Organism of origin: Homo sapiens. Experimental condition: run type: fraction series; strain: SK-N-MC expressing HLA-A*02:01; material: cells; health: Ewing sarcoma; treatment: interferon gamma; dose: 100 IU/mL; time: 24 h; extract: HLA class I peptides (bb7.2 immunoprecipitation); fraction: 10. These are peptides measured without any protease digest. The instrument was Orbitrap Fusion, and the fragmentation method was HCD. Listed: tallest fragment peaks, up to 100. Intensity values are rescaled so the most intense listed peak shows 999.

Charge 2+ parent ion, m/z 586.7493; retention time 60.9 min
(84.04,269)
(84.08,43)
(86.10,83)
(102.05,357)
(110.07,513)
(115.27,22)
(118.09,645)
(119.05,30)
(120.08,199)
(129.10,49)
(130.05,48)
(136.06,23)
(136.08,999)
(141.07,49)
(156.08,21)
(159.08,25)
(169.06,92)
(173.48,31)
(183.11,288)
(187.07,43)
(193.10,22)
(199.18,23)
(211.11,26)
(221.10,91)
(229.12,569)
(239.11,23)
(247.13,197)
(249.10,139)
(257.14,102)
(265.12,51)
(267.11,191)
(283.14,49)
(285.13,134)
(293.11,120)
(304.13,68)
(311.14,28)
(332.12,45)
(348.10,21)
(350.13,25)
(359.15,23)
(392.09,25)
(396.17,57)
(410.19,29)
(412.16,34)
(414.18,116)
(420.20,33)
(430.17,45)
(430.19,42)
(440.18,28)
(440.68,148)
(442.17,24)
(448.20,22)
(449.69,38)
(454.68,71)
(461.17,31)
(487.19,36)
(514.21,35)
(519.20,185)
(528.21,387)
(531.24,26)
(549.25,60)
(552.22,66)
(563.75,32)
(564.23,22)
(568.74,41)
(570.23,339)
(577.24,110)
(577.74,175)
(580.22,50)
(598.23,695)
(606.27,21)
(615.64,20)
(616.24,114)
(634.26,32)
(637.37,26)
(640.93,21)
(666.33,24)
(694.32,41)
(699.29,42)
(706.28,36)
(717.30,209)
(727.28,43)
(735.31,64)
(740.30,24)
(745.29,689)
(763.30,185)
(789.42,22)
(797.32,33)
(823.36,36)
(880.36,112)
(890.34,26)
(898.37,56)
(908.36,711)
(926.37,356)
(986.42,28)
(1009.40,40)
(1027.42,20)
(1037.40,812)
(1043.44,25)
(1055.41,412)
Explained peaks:
118.09,y(1)
247.13,y(2)
410.19,y(3)
694.32,y(5)
823.36,y(6)
986.42,y(7)
1043.44,y(8)
187.07,b(2)
350.13,b(3)
616.24,b(5)
763.30,b(6)
926.37,b(7)
1055.41,b(8)
528.21,b(8)++
229.12,y(2)-H2O
169.06,b(2)-H2O
332.12,b(3)-H2O
461.17,b(4)-H2O
598.23,b(5)-H2O
745.29,b(6)-H2O
908.36,b(7)-H2O
454.68,b(7)-H2O++
1037.40,b(8)-H2O
519.20,b(8)-H2O++
102.05,a(1)
159.08,a(2)
735.31,a(6)
898.37,a(7)
1027.42,a(8)
577.74,p-H2O++
239.11,int EH-CO
249.10,int EH-H2O
257.14,int HF-CO
265.12,int YE-CO
267.11,int EH
283.14,int FY-CO
285.13,int HF
293.11,int YE
311.14,int FY
396.17,int EHF-H2O
412.16,int YEH-H2O
414.18,int EHF
430.17,int YEH
440.18,int FYE
448.20,int HFY
487.19,int GYEH
577.24,int YEHF
84.04,immonium E-H2O
110.07,immonium H
120.08,immonium F
136.08,immonium Y
Possible peptides:
#1 EGYEHFYEV (prob. 99%)
Monoisotopic mass: 1171.4822 Da | Mass error: +1.6 ppm | Matched intensity: 80% | Cleavages seen: 8 of 8 | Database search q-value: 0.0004 | Measured neutral mass: 1171.484 Da | Stretches of unproven order: none